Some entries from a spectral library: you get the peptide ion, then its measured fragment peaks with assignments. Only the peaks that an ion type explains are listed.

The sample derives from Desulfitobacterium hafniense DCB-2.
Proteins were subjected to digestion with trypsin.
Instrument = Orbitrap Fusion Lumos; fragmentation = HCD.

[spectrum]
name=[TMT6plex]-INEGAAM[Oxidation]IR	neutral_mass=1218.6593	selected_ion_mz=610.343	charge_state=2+
#mz rel_int Ion
158.094 5 y1-NH3
175.120 18 y1
230.172 26 intact tag
271.179 6 y2-NH3
288.206 6 y2
301.117 2 int NEG
315.262 9 a1
343.258 7 b1
371.243 2 y3-CH4SO
372.154 2 int NEGA
429.307 3 a2
457.302 5 b2
558.351 5 a3
570.340 10 y6-CH4SO
578.343 100 p-CH4SO++
586.345 6 b3
634.339 2 y6
643.368 10 b4
686.409 7 a5
699.384 3 y7-CH4SO
714.405 19 b5
757.447 3 a6
785.443 22 b6
813.428 18 y8-CH4SO
868.480 13 b7-CH4SO
877.428 2 y8
932.478 3 b7
P(correct): 0.99

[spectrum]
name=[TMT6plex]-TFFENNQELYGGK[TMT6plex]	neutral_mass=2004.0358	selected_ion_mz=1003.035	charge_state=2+
#mz rel_int Ion
120.082 6 F immonium
230.172 100 intact tag
303.225 22 a1
331.221 47 b1
357.155 4 int NNQ
372.154 3 int NQE
376.279 18 y1
433.301 23 y2
450.296 21 a2
460.280 7 b2-H2O
478.291 48 b2
486.198 5 int ENNQ
490.323 61 y3
597.365 24 a3
625.360 36 b3
653.388 54 y4
726.409 18 a4
754.404 40 b4
766.473 37 y5
840.453 7 a5
868.448 25 b5
877.506 6 y6-H2O
895.516 22 y6
954.497 9 a6
982.492 25 b6
994.522 10 p-NH3++
1006.550 8 y7-NH3
1023.576 10 y7
1082.556 11 a7
1093.527 6 b7-NH3
1110.552 23 b7
1120.593 4 y8-NH3
1137.620 10 y8
1211.599 11 a8
1222.569 13 b8-NH3
1234.637 4 y9-NH3
1239.595 38 b8
1251.664 10 y9
1324.684 5 a9
1335.654 5 b9-NH3
1352.679 15 b9
1380.706 6 y10
1515.744 4 b10
1527.776 5 y11
P(correct): 0.99

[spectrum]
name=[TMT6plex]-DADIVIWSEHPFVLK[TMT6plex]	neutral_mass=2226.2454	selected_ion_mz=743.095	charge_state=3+
#mz rel_int Ion
110.072 76 H immonium
120.082 2 F immonium
159.093 40 W immonium
217.135 22 int PF-CO
230.172 29 intact tag
235.121 9 int HP
239.116 2 int EH-CO
245.130 28 int PF
249.100 4 int EH-H2O
267.111 6 int EH
300.173 4 int IW
336.133 3 int SEH-H2O
344.199 13 int PFV
354.143 6 int SEH
376.279 44 y1
388.243 3 a2
416.237 6 b2
416.782 3 y5++
489.364 47 y2
531.266 84 b3
540.224 2 int WSEH
588.433 37 y3
616.355 5 a4
644.350 77 b4
735.502 30 y4
828.509 6 a6
832.555 100 y5
838.490 2 b6-H2O
856.503 83 b6
969.614 5 y6
1014.588 4 a7
1042.583 12 b7
1111.604 10 b8-H2O
1129.615 9 b8
1185.689 3 y8
1186.691 3 y8 iso1
1240.646 10 b9-H2O
1258.657 12 b9
1371.768 3 y9
P(correct): 0.99

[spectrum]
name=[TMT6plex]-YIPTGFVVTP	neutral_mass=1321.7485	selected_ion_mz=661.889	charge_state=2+
#mz rel_int Ion
116.071 36 y1
120.082 42 F immonium
173.130 4 int VT-CO
199.109 6 y2-H2O
199.146 3 int VV
201.125 9 int VT
217.120 23 y2
230.172 11 intact tag
238.121 2 int PTG-H2O
256.131 3 int PTG
300.194 2 int VVT
365.242 8 a1
393.237 40 b1
403.200 5 int PTGF
478.327 16 a2
502.270 2 int PTGFV
506.322 82 b2
704.424 12 b4
733.451 4 a5
743.436 4 b5-H2O
761.446 81 b5
880.520 41 a6
908.515 100 b6
979.589 7 a7
1007.585 33 b7
1106.655 5 b8
P(correct): 0.99

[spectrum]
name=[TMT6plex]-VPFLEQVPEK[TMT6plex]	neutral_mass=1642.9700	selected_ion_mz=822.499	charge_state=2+
#mz rel_int Ion
120.082 6 F immonium
217.135 11 int PF-CO
230.172 100 intact tag
233.167 2 int FL-CO
240.099 2 int EQ-H2O
245.130 13 int PF
258.110 3 int EQ
261.162 2 int FL
301.246 30 a1
329.241 26 b1
358.215 6 int PFL
371.196 3 int LEQ
376.279 37 y1
390.205 2 int FLE
426.295 2 b2
487.259 7 int PFLE
505.323 2 y2
573.365 5 b3
602.375 57 y3
615.319 7 int PFLEQ
686.449 4 b4
701.444 8 y4
714.386 4 int PFLEQV
812.474 2 y5-NH3
815.491 8 b5
829.506 4 y5
915.558 3 a6
943.550 8 b6
958.548 5 y6
1042.620 3 b7
1071.635 3 y7
1315.752 10 y9
P(correct): 0.99